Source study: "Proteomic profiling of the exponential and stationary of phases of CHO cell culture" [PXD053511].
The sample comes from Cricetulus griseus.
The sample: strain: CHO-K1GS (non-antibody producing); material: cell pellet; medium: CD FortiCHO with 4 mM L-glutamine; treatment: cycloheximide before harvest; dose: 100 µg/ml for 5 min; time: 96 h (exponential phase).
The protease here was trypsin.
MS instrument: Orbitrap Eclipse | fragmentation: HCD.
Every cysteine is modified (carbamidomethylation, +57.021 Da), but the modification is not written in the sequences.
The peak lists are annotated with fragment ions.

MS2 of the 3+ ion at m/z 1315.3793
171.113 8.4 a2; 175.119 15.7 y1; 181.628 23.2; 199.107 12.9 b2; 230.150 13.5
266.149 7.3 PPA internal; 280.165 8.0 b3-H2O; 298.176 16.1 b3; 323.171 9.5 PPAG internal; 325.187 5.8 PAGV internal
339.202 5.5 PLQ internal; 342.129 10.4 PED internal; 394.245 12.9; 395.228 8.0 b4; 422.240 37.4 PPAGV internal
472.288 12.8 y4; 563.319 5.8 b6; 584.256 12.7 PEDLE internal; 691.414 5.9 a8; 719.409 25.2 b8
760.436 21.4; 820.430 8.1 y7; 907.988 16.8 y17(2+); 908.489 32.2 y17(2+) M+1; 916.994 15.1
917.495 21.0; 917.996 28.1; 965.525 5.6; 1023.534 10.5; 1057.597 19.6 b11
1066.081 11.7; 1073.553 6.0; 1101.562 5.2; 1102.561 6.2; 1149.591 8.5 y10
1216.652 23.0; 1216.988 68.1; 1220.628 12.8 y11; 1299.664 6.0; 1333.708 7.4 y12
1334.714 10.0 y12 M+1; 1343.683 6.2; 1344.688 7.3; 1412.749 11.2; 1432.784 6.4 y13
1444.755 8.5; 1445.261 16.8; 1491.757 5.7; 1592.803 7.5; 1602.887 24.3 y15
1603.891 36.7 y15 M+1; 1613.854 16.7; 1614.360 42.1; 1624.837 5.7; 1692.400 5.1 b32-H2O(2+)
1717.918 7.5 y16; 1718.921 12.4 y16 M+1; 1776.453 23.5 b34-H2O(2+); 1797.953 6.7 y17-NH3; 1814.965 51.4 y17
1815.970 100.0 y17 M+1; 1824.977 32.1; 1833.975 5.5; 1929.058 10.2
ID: TPVPPAGVPLQPEDLEFTKLPN[Deamidated]GLVIASLENYAPLSR, probability 90%
Mods: deamidation on N22
Formula: C181H287N43O55
Calculated monoisotopic mass: 3943.0983 Da
Explained intensity: 57%
Cleavages seen: 16 of 36
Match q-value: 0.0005
Organism: Cricetulus griseus
Neutral mass: 3943.116 Da